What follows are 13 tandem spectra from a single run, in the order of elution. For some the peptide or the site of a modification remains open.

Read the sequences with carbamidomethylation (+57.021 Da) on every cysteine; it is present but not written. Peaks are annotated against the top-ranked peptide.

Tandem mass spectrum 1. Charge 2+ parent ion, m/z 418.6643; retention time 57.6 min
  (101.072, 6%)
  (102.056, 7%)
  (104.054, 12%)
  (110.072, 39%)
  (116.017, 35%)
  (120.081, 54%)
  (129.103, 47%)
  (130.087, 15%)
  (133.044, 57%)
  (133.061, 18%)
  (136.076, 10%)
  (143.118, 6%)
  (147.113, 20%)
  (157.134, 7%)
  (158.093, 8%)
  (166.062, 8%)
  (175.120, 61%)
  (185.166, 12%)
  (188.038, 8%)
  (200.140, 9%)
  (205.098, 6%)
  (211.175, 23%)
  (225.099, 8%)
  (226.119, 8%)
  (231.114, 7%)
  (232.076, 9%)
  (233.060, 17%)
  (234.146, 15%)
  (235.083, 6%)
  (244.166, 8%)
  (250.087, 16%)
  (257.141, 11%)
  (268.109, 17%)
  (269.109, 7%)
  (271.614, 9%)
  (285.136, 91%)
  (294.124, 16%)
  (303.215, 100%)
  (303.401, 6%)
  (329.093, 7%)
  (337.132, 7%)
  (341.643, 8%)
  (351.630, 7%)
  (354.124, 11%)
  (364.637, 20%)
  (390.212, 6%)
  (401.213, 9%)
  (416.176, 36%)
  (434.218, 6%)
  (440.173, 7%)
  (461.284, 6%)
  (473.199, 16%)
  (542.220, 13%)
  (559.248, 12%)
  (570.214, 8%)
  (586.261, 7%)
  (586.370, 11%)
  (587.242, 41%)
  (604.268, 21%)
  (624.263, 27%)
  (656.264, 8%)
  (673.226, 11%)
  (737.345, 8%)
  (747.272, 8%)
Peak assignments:
| m/z | ion |
|---|---|
| 250.087 | y2 |
| 285.136 | b2 |
| 416.176 | b3 |
| 473.199 | b4 |
| 587.242 | b5 |
| 294.124 | b5^2 |
| 747.272 | b6 |
| 232.076 | y2-18 |
| 570.214 | b5-17 |
| 257.141 | a2 |
| 559.248 | a5 |
| 440.173 | internal-HMGN |
| 104.054 | imm. M |
| 110.072 | imm. H |
| 120.081 | imm. F |
| 133.044 | imm. C(cam) |
Call: FHMGNCA
Est. probability: 95%
Modified residues: only the fixed ones; Monoisotopic mass: 835.3105 Da; Organism: Drosophila melanogaster; Measured neutral mass: 835.314 Da

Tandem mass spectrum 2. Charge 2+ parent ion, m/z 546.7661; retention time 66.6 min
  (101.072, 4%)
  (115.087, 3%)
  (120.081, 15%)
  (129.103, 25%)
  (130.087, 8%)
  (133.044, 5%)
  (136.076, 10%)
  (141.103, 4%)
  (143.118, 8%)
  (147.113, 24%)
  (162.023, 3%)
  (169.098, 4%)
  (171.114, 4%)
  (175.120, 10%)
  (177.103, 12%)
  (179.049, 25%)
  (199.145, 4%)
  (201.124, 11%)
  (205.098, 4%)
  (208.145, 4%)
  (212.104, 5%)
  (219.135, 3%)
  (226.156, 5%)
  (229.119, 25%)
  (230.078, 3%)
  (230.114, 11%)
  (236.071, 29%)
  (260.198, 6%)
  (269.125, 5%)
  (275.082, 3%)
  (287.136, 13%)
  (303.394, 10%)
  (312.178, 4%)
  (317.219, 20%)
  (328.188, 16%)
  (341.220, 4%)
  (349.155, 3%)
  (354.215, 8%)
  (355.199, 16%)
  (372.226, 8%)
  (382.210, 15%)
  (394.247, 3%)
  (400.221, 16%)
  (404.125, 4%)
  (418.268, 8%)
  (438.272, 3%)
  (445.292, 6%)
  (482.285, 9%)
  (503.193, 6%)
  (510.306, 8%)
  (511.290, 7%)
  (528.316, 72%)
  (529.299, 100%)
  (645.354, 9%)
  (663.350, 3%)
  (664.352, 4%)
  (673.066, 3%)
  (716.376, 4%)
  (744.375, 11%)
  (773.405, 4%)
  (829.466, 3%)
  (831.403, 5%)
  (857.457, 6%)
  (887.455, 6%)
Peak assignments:
| m/z | ion |
|---|---|
| 179.049 | y1 |
| 236.071 | y2 |
| 349.155 | y3 |
| 744.375 | b6 |
| 857.457 | b7 |
| 716.376 | a6 |
| 829.466 | a7 |
| 133.044 | imm. C(cam) |
Call: KINCEVIGC
Est. probability: 45%
Measured neutral mass: 1091.518 Da

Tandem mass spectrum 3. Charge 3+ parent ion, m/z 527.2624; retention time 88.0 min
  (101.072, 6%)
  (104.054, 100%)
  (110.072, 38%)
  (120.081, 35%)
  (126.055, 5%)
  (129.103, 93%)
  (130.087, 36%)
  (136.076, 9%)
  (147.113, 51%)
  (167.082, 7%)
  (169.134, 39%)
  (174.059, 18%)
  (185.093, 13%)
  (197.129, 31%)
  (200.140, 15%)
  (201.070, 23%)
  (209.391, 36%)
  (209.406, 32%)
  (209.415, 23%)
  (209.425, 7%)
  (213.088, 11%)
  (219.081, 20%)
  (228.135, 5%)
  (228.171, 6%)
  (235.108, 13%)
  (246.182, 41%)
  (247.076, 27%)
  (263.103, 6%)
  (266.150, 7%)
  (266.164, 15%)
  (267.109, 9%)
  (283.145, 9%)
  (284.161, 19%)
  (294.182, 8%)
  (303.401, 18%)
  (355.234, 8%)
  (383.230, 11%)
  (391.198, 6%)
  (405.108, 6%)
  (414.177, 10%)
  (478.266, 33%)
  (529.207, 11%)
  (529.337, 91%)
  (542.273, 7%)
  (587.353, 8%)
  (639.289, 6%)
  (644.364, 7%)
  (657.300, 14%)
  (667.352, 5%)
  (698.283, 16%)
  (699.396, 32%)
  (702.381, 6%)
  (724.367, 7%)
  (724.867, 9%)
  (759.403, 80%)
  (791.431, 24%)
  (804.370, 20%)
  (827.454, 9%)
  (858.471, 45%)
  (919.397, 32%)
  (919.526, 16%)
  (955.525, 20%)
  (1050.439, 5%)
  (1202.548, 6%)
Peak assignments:
| m/z | ion |
|---|---|
| 147.113 | y1 |
| 246.182 | y2 |
| 529.337 | y5 |
| 644.364 | y6 |
| 791.431 | y7 |
| 919.526 | y8 |
| 724.367 | y12^2 |
| 247.076 | b2 |
| 1050.439 | b8 |
| 129.103 | y1-18 |
| 130.087 | y1-17 |
| 228.171 | y2-18 |
| 219.081 | a2 |
| 266.150 | internal-PSV-18 |
| 284.161 | internal-PSV |
| 383.230 | internal-PSVV |
| 391.198 | internal-KFD |
| 414.177 | internal-FEH |
| 529.207 | internal-DFEH |
| 542.273 | internal-FEHK |
| 104.054 | imm. M |
| 110.072 | imm. H |
| 120.081 | imm. F |
| 724.867 | y12^2 isotope |
Call: MDFEHKFDPSVVK via the M+1 peak
Est. probability: 99%
Modified residues: none; Monoisotopic mass: 1577.7548 Da; Organism: Drosophila melanogaster; Measured neutral mass: 1578.765 Da (M+1 peak)

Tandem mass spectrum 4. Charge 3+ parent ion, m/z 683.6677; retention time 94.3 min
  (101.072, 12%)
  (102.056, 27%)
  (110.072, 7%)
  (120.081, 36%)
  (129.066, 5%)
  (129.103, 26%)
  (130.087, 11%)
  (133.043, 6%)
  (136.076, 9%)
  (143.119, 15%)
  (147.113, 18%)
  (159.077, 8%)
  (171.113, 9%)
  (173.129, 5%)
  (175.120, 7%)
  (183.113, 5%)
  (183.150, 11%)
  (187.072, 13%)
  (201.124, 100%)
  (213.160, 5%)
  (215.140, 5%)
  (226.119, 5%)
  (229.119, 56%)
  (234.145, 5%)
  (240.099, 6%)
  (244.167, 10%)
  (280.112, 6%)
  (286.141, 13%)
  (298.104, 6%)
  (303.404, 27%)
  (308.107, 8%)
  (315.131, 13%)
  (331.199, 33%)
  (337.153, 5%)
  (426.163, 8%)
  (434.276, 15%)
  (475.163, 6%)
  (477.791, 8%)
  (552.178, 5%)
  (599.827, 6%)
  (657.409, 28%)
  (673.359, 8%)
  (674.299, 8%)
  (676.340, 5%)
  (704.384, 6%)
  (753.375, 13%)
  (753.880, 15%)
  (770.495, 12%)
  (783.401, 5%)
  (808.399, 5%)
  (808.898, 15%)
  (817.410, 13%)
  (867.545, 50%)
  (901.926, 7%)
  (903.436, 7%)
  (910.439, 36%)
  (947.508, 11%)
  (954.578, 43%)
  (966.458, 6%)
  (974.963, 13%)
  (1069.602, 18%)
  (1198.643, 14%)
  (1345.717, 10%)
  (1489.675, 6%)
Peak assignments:
| m/z | ion |
|---|---|
| 147.113 | y1 |
| 234.145 | y2 |
| 331.199 | y3 |
| 657.409 | y6 |
| 770.495 | y7 |
| 867.545 | y8 |
| 434.276 | y8^2 |
| 954.578 | y9 |
| 477.791 | y9^2 |
| 1069.602 | y10 |
| 1198.643 | y11 |
| 599.827 | y11^2 |
| 1345.717 | y12 |
| 673.359 | y12^2 |
| 753.375 | y13^2 |
| 817.410 | y14^2 |
| 910.439 | y16^2 |
| 974.963 | y17^2 |
| 229.119 | b2 |
| 286.141 | b3 |
| 129.103 | y1-18 |
| 130.087 | y1-17 |
| 808.399 | y14-18^2 |
| 808.898 | y14-17^2 |
| 901.926 | y16-17^2 |
| 201.124 | a2 |
| 143.119 | internal-IG-28 |
| 159.077 | internal-EG-28 |
| 171.113 | internal-IG |
| 187.072 | internal-EG |
| 280.112 | internal-CF-28 |
| 308.107 | internal-CF |
| 315.131 | internal-GEQ |
| 475.163 | internal-GEQC |
| 552.178 | internal-CFED |
| 101.072 | imm. Q |
| 102.056 | imm. E |
| 120.081 | imm. F |
| 133.043 | imm. C(cam) |
| 753.880 | y13^2 isotope |
Call: VEGEQCFEDSPIGRLPSK via the M+1 peak
Est. probability: 99%
Modified residues: only the fixed ones; Monoisotopic mass: 2046.9681 Da; Organism: Drosophila melanogaster; Measured neutral mass: 2047.981 Da (M+1 peak)

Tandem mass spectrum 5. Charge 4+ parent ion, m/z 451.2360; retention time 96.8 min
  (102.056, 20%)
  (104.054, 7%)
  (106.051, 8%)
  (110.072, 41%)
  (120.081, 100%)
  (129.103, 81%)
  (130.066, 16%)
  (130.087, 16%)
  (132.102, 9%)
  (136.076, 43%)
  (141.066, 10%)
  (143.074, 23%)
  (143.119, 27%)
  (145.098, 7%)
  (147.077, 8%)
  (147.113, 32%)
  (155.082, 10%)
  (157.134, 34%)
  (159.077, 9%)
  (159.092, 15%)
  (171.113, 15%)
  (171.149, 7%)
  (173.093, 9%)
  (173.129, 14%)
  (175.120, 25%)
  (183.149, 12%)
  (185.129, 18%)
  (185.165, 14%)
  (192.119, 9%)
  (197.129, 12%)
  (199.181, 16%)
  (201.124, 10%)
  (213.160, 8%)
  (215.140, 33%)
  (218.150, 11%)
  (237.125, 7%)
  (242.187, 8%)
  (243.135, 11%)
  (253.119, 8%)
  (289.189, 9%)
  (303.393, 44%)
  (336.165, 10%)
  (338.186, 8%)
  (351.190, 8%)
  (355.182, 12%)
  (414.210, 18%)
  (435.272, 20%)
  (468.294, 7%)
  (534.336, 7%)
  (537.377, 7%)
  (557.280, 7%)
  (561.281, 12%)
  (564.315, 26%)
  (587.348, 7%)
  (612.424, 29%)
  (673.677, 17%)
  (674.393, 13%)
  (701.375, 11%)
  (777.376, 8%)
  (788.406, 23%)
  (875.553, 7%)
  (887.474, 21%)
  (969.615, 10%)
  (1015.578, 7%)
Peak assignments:
| m/z | ion |
|---|---|
| 175.120 | y1 |
| 435.272 | y3 |
| 564.315 | y4 |
| 701.375 | y5 |
| 351.190 | y5^2 |
| 788.406 | y6 |
| 887.474 | y7 |
| 1015.578 | y8 |
| 243.135 | b2 |
| 215.140 | a2 |
| 102.056 | imm. E |
| 110.072 | imm. H |
| 120.081 | imm. F |
Call: LEADDELKVSHEFLR via the M+1 peak
Est. probability: 99%
Modified residues: none; Monoisotopic mass: 1799.9054 Da; Measured neutral mass: 1800.915 Da (M+1 peak)

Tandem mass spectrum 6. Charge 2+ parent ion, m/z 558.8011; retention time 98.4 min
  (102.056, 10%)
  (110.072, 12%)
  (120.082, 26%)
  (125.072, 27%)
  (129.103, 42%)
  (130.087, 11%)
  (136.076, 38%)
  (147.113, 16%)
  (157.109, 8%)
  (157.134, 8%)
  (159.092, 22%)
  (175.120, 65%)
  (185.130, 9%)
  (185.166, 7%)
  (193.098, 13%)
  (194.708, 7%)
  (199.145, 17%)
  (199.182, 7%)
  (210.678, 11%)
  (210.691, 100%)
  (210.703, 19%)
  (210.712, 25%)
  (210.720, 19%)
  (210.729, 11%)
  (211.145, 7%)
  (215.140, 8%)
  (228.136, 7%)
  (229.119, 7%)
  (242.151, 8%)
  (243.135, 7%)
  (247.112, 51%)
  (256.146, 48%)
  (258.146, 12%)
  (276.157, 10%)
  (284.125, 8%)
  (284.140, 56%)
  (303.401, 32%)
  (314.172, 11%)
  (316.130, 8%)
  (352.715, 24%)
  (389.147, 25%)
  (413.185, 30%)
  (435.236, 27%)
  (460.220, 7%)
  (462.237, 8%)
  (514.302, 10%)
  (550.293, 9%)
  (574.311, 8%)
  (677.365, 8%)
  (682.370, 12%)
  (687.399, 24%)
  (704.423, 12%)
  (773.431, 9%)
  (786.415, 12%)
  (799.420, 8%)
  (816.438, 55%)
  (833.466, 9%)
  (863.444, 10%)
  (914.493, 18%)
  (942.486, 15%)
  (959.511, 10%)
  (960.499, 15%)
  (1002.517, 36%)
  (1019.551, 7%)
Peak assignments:
| m/z | ion |
|---|---|
| 175.120 | y1 |
| 435.236 | y3 |
| 704.423 | y5 |
| 352.715 | y5^2 |
| 833.466 | y6 |
| 1019.551 | y7 |
| 284.140 | b2 |
| 413.185 | b3 |
| 682.370 | b5 |
| 942.486 | b7 |
| 157.109 | y1-18 |
| 574.311 | y4-17 |
| 687.399 | y5-17 |
| 816.438 | y6-17 |
| 1002.517 | y7-17 |
| 256.146 | a2 |
| 914.493 | a7 |
| 550.293 | precursor-17^2 |
| 215.140 | internal-EL-28 |
| 243.135 | internal-EL |
| 316.130 | internal-WE |
| 102.056 | imm. E |
| 136.076 | imm. Y |
| 159.092 | imm. W |
Call: PWELRPYR
Est. probability: 98%
Modified residues: none; Monoisotopic mass: 1115.5876 Da; Measured neutral mass: 1115.588 Da

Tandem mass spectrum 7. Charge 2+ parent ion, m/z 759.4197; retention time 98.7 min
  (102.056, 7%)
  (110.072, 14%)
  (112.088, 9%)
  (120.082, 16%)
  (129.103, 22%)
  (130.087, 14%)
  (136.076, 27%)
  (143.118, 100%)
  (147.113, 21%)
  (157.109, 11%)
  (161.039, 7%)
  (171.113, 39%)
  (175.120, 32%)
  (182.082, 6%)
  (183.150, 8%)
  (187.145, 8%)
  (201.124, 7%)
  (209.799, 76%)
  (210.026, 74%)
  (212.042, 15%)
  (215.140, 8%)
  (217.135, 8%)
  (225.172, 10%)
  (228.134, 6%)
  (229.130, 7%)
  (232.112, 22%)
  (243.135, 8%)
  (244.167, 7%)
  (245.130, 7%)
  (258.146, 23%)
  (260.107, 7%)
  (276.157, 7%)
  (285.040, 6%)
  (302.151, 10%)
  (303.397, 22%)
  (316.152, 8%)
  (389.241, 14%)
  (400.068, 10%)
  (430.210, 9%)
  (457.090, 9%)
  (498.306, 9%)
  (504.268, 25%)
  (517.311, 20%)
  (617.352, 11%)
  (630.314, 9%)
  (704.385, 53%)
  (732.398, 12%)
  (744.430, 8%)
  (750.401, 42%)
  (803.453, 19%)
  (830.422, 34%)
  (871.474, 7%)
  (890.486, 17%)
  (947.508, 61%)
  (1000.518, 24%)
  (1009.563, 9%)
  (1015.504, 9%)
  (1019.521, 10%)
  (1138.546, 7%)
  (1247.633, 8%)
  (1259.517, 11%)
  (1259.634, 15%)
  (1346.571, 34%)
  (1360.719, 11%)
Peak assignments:
| m/z | ion |
|---|---|
| 175.120 | y1 |
| 517.311 | y5 |
| 1019.521 | y9 |
| 1247.633 | y11 |
| 1360.719 | y12 |
| 498.306 | b4 |
| 871.474 | b7 |
| 1000.518 | b8 |
| 157.109 | y1-18 |
| 229.130 | y2-17 |
| 750.401 | precursor-17^2 |
| 102.056 | imm. E |
| 112.088 | imm. R-17 |
Call: RIVEMELELGTAR via the M+1 peak
Est. probability: 85%
Modified residues: none; Monoisotopic mass: 1515.8079 Da; Measured neutral mass: 1516.825 Da (M+1 peak)

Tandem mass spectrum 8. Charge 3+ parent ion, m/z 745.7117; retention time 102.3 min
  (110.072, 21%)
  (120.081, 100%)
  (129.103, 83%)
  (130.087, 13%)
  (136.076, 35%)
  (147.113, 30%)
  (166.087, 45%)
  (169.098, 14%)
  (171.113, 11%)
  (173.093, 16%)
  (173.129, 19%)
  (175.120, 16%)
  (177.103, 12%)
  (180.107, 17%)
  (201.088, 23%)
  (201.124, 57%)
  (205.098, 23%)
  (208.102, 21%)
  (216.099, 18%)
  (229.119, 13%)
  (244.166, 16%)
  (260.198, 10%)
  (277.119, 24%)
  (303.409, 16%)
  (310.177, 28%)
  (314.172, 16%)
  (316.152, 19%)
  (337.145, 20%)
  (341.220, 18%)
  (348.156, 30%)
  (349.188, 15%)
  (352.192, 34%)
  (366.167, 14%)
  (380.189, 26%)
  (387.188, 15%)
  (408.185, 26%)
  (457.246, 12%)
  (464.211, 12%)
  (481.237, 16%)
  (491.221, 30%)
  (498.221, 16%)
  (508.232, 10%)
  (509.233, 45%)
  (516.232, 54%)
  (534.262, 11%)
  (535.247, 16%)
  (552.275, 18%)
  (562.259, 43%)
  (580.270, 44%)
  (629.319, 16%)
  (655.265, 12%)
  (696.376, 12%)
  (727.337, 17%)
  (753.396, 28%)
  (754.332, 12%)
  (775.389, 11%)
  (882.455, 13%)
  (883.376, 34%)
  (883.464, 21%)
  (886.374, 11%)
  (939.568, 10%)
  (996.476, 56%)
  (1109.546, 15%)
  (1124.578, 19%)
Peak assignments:
| m/z | ion |
|---|---|
| 147.113 | y1 |
| 310.177 | y2 |
| 457.246 | y3 |
| 696.376 | y6 |
| 753.396 | y7 |
| 1124.578 | y10 |
| 216.099 | b2 |
| 655.265 | b6 |
| 754.332 | b7 |
| 883.376 | b8 |
| 1109.546 | b10 |
| 129.103 | y1-18 |
| 130.087 | y1-17 |
| 110.072 | imm. H |
| 120.081 | imm. F |
| 136.076 | imm. Y |
Call: NTAHCAVEILKNEGPAAFYK via the M+2 peak
Est. probability: 99%
Modified residues: only the fixed ones; Monoisotopic mass: 2232.0997 Da; Organism: Drosophila melanogaster; Measured neutral mass: 2234.113 Da (M+2 peak)

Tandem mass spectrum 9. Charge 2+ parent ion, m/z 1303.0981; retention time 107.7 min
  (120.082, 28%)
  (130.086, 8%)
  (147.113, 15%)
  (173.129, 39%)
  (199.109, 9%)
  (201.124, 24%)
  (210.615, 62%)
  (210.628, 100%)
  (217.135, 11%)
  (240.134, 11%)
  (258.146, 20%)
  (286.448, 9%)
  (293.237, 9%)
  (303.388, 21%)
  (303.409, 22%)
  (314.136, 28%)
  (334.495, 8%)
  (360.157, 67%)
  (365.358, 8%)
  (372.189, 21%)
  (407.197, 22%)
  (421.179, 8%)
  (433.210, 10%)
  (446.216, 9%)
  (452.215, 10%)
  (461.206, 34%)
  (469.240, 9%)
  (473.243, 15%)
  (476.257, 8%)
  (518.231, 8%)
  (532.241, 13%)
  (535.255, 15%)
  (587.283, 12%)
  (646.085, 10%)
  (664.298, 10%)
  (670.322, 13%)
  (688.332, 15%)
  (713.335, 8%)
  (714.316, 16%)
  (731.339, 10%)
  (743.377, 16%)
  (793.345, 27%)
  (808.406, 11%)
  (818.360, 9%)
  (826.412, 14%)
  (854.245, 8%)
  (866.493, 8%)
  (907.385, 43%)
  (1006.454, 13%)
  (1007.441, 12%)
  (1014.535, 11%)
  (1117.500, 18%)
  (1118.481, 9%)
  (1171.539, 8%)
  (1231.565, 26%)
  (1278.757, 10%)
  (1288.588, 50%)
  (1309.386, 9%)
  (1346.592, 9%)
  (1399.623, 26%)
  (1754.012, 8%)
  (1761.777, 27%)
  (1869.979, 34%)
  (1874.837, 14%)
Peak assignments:
| m/z | ion |
|---|---|
| 147.113 | y1 |
| 407.197 | y3 |
| 535.255 | y4 |
| 664.298 | y5 |
| 793.345 | y6 |
| 907.385 | y7 |
| 1006.454 | y8 |
| 1231.565 | y10 |
| 1288.588 | y11 |
| 1761.777 | y15 |
| 1874.837 | y16 |
| 1117.500 | y19^2 |
| 201.124 | b2 |
| 258.146 | b3 |
| 372.189 | b4 |
| 469.240 | b5 |
| 731.339 | b7 |
| 130.086 | y1-17 |
| 518.231 | y4-17 |
| 1399.623 | y12-17 |
| 240.134 | b3-18 |
| 452.215 | b5-17 |
| 713.335 | b7-18 |
| 714.316 | b7-17 |
| 826.412 | b8-18 |
| 1171.539 | b11-18 |
| 173.129 | a2 |
| 360.157 | internal-PFD |
| 473.243 | internal-PFDL |
| 120.082 | imm. F |
Call: TVGNPFDLN[+0.9840]TEQGPQVNEEQMEK
Est. probability: 95%
Modified residues: deamidation on N9; Monoisotopic mass: 2604.1650 Da; Measured neutral mass: 2604.182 Da

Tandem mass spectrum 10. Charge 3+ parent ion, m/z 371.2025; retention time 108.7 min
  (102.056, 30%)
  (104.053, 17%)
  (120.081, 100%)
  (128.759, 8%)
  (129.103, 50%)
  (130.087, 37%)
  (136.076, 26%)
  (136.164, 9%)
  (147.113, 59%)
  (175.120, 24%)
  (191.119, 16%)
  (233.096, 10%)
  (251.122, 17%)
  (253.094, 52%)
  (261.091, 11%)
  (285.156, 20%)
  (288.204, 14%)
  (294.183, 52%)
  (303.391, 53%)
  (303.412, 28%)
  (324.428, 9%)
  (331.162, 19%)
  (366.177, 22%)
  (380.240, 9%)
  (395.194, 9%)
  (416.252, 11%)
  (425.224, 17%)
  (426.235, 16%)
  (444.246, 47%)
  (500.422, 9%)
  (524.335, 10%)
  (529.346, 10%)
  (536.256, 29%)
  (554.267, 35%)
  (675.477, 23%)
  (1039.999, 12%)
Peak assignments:
| m/z | ion |
|---|---|
| 147.113 | y1 |
| 294.183 | y2 |
| 425.224 | y3 |
| 554.267 | y4 |
| 331.162 | b3 |
| 444.246 | b4 |
| 129.103 | y1-18 |
| 130.087 | y1-17 |
| 536.256 | y4-18 |
| 426.235 | b4-18 |
| 416.252 | a4 |
| 233.096 | internal-EM-28 |
| 261.091 | internal-EM |
| 102.056 | imm. E |
| 104.053 | imm. M |
| 120.081 | imm. F |
Call: KSDLLEMFK via the M+1 peak
Est. probability: 99%
Modified residues: none; Monoisotopic mass: 1109.5791 Da; Organism: Drosophila melanogaster; Measured neutral mass: 1110.586 Da (M+1 peak)

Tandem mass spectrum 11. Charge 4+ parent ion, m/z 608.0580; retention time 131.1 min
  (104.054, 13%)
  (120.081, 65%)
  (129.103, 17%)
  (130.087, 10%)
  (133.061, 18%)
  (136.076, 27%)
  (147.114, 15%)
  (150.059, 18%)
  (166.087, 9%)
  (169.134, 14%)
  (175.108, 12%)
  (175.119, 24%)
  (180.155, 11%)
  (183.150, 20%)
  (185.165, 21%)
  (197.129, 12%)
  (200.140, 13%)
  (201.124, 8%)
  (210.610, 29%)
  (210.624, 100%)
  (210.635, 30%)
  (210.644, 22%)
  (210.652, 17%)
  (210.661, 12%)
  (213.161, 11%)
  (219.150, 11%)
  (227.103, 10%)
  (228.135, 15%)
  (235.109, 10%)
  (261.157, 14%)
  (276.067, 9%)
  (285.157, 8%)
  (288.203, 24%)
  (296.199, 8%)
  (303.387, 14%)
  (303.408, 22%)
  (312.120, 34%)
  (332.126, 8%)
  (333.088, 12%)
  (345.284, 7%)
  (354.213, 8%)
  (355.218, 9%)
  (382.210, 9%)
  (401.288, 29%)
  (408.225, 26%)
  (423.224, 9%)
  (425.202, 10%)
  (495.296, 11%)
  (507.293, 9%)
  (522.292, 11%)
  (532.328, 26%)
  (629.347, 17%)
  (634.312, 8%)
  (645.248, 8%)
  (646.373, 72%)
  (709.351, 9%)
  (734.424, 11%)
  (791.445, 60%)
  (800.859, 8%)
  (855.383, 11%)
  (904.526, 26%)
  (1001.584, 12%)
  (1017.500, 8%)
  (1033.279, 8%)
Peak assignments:
| m/z | ion |
|---|---|
| 175.119 | y1 |
| 288.203 | y2 |
| 401.288 | y3 |
| 532.328 | y4 |
| 646.373 | y5 |
| 276.067 | b2 |
| 333.088 | b3 |
| 634.312 | b11^2 |
| 629.347 | y5-17 |
| 104.054 | imm. M |
Call: DCGLTDKHINISEDALNMLIR via the M+1 peak
Est. probability: 90%
Modified residues: only the fixed ones; Monoisotopic mass: 2427.1886 Da; Organism: Drosophila melanogaster; Measured neutral mass: 2428.203 Da (M+1 peak)

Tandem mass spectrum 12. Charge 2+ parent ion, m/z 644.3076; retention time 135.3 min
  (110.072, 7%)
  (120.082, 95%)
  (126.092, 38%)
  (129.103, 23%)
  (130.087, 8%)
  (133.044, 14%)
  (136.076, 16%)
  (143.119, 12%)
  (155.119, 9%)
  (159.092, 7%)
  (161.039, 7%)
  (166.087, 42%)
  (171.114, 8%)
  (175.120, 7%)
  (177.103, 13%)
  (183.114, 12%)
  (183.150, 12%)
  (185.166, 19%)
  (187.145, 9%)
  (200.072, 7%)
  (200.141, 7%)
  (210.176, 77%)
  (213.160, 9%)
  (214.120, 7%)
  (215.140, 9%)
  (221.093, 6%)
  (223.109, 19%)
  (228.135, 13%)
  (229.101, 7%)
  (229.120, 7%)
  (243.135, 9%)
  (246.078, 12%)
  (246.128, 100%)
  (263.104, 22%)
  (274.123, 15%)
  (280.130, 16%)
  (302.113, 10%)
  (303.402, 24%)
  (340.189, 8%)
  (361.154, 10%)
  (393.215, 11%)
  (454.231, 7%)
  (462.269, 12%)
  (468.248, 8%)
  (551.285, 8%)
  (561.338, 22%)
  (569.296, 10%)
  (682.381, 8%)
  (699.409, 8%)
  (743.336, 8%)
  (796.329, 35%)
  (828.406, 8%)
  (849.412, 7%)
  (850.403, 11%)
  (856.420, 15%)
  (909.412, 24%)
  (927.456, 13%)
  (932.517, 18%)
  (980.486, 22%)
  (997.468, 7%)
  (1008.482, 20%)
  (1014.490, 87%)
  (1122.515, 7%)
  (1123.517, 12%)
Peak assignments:
| m/z | ion |
|---|---|
| 166.087 | y1 |
| 280.130 | y2 |
| 743.336 | y6 |
| 856.420 | y7 |
| 927.456 | y8 |
| 1014.490 | y9 |
| 274.123 | b2 |
| 361.154 | b3 |
| 796.329 | b7 |
| 909.412 | b8 |
| 1008.482 | b9 |
| 263.104 | y2-17 |
| 997.468 | y9-17 |
| 133.044 | a1 |
| 246.128 | a2 |
| 980.486 | a9 |
| 185.166 | internal-IV-28 |
| 200.141 | internal-IN-28 |
| 213.160 | internal-IV |
| 214.120 | internal-VN |
| 228.135 | internal-IN |
| 120.082 | imm. F |
Call: CLSAINDIVNF plus a sodium ion in place of a proton (+21.982 Da), site not determined
Est. probability: 90%
Measured neutral mass: 1286.601 Da

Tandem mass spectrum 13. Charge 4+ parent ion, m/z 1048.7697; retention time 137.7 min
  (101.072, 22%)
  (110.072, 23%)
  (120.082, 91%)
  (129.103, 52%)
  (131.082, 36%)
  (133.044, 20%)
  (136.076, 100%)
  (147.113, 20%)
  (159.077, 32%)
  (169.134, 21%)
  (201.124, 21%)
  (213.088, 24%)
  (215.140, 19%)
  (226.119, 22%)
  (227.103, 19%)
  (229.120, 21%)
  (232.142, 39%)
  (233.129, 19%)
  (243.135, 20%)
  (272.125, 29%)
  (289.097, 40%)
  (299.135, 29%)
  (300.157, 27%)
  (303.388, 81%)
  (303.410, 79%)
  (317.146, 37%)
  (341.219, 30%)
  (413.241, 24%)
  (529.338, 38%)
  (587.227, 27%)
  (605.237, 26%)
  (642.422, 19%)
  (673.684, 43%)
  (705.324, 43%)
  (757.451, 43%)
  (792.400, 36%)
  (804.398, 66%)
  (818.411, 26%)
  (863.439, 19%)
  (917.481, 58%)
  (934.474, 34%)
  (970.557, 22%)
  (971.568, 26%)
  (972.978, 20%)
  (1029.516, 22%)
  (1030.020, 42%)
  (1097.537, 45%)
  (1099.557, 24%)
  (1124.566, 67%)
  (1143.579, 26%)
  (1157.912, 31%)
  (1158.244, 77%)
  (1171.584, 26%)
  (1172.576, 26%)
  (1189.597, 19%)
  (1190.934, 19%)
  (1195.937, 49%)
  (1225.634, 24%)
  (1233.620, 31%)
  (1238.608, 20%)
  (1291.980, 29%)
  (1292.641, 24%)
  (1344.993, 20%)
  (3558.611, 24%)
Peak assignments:
| m/z | ion |
|---|---|
| 232.142 | y2 |
| 792.400 | y7 |
| 863.439 | y8 |
| 934.474 | y9 |
| 1097.537 | y10 |
| 1225.634 | y11 |
| 972.978 | y18^2 |
| 1029.516 | y19^2 |
| 1157.912 | y31^3 |
| 159.077 | b2 |
| 317.146 | b4 |
| 605.237 | b6 |
| 299.135 | b4-18 |
| 587.227 | b6-18 |
| 131.082 | a2 |
| 341.219 | internal-NIL |
| 101.072 | imm. Q |
| 110.072 | imm. H |
| 120.082 | imm. F |
| 133.044 | imm. C(cam) |
| 136.076 | imm. Y |
| 1030.020 | y19^2 isotope |
| 1158.244 | y31^3 isotope |
Call: ASGTCQLTFDNVRVPEENILGTFGHGYKYAAGFLNEGR via the M+3 peak
Est. probability: 80%
Other candidates: ASGTCQLTFDNVRVPEEN[+0.9840]ILGTFGHGYKYAAGFLNEGR via the M+2 peak 10%
The 1 Da shift has two readings: isotope or deamidation.
Measured neutral mass: 4191.050 Da (M+3 peak)

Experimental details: organism=Drosophila melanogaster. Digestion of the proteins employed trypsin. Fragmentation mode: HCD.